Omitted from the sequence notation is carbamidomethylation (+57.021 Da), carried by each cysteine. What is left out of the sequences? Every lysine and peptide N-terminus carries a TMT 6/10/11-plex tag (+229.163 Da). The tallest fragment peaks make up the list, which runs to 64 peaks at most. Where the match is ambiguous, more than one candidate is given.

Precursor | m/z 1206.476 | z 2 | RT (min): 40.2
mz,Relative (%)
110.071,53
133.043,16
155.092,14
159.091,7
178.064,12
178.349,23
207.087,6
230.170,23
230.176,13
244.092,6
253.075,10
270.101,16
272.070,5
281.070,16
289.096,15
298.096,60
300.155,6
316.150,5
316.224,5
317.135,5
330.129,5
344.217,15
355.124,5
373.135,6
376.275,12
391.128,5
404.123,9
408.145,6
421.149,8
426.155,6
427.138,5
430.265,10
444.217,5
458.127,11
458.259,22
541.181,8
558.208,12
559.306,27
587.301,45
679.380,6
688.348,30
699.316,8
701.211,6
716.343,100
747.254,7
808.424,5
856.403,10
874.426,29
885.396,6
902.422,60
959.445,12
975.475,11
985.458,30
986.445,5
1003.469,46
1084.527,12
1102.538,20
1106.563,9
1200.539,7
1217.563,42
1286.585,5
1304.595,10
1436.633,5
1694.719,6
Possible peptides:
1) NNEEWTVDSCTECHCQN	99%
Calculated mass: 2410.9415 Da
Cleavages seen: 12 of 16
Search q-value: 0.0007
Stretches of unproven order: C10-E12, C15-N17
Labelled peaks: imm H = 110.07, imm C(cam) = 133.04, imm W = 159.09, tag ion = 230.17, y2-NH3 = 244.09, int. CH-CO = 270.10, int. CQ = 289.10, int. CH = 298.10, int. TVD = 316.15, b1 = 344.22, int. NEE-H2O = 355.12, int. NEE = 373.14, int. CTE = 391.13, y3-NH3 = 404.12, y3 = 421.15, int. HCQ = 426.16, int. ECH = 427.14, a2 = 430.27, int. CHC = 458.13, b2 = 458.26, y4-NH3 = 541.18, y4 = 558.21, a3 = 559.31, b3 = 587.30, a4 = 688.35, b4-NH3 = 699.32, y5-NH3 = 701.21, b4 = 716.34, y12-NH3 2+ = 747.25, a5 = 874.43, b5-NH3 = 885.40, b5 = 902.42, a6 = 975.48, b6-H2O = 985.46, b6-NH3 = 986.45, b6 = 1003.47, b7-H2O = 1084.53, b7 = 1102.54, b8-NH3 = 1200.54, b8 = 1217.56, b9-H2O = 1286.59, b9 = 1304.60, b12 = 1694.72

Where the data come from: Species in the dataset: Homo sapiens and Mus musculus. Cryo-pulverized tumors lysed in 8M urea, LysC/trypsin digested, TMT11 labelled, high-pH RP fractionated (96 to 25 fractions); Fe-NTA phosphopeptide enrichment; Easy-nLC 1200 with Orbitrap Fusion Lumos, HCD. Recorded for this sample: material: patient-derived xenograft tumor; clinical group: ER-positive breast cancer; fraction: 04. The protein sample was treated with trypsin for digestion. Fragmentation: HCD.